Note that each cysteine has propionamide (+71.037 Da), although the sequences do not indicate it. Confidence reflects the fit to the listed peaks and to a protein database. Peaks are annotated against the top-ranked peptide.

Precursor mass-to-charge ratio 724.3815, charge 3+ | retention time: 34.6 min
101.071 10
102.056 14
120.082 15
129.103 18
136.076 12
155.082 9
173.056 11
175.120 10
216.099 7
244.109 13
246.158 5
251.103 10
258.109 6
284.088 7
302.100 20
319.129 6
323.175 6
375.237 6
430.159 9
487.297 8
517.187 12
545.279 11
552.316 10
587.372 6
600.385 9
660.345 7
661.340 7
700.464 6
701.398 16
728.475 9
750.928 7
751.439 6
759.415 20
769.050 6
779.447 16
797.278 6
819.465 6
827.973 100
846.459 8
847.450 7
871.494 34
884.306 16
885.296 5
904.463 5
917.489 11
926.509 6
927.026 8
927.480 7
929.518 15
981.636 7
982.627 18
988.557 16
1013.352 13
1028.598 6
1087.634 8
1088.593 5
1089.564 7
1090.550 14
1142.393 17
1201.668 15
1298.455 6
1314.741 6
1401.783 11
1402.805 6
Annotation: 827.973: y15++, 871.494: y16++, 302.100: b3, 701.398: y12++, 988.557: y8, 779.447: y14++, 1201.668: y10, 102.056: immonium E, 517.187: b5, 173.056: b2, 1401.783: y12, 101.071: immonium Q, 175.120: y1, 600.385: y5, 430.159: b4, 155.082: internal PG, 728.475: y6, 1087.634: y9, 487.297: y4, 216.099: internal QS, 750.928: y13++, 284.088: b3-H2O, 258.109: internal EQ, 926.509: y17-H2O++, 1314.741: y11, 819.465: y15-NH3++, 246.158: y2
Potential peptides:
- DGEQSPGVSLNVMEKLQIAR | confident
Chemical formula: C91H155N27O32S
Matched intensity: 52%
Cleavages seen: 16 of 19
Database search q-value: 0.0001
Observed mass: 2170.123 Da
Order taken from the database: D1-G2, M13-E14, Q17-I18

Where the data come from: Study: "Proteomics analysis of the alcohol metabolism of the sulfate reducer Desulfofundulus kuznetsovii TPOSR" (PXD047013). Sample source (organism): Desulfofundulus sp. TPOSR. Conditions of this sample: strain: TPOSR (DSM 110707); genome: GCF_011393055.1; material: cells; treatment: lactate (20 mM) as electron donor; time: mid-exponential phase. The proteins were cleaved with trypsin. Recorded with HCD fragmentation (instrument: Orbitrap Exploris 480).